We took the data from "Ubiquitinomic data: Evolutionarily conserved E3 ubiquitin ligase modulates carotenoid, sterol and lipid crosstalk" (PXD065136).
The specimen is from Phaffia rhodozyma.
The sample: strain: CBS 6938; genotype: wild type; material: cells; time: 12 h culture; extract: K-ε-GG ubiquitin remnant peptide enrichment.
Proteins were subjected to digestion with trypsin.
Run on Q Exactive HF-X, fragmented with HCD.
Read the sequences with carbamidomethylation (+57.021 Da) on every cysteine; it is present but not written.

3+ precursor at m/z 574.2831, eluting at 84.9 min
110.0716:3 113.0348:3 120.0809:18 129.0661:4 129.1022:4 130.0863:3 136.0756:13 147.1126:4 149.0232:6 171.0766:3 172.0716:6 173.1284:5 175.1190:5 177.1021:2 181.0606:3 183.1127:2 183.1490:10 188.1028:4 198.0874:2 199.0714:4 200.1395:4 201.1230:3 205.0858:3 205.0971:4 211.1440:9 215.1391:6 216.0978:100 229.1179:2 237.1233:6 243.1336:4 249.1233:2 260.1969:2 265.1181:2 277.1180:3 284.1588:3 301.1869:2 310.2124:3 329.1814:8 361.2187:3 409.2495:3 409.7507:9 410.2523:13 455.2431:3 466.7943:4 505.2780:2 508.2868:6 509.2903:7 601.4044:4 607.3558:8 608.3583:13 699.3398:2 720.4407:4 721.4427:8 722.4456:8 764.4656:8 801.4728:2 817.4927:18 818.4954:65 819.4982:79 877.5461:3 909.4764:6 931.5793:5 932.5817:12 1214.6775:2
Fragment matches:
147.1126 → y1
699.3398 → y5
909.4764 → y7
455.2431 → y7^2
205.0971 → b2
129.1022 → y1-18
130.0863 → y1-17
177.1021 → a2
110.0716 → imm H
120.0809 → imm F
What it could be:
- FGTVEFMPIHFMHK: very likely, 90%
Mods: none; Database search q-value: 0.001; Protein's organism: Phaffia rhodozyma; Measured neutral mass: 1719.827 Da
Probable co-eluting peptide: TNLPIVFSVR [z=2] - y1 175.1190, b2 216.0978, b3 329.1814, y3 361.2187, y4 508.2868, y5 607.3558, y6 720.4407, y7 817.4927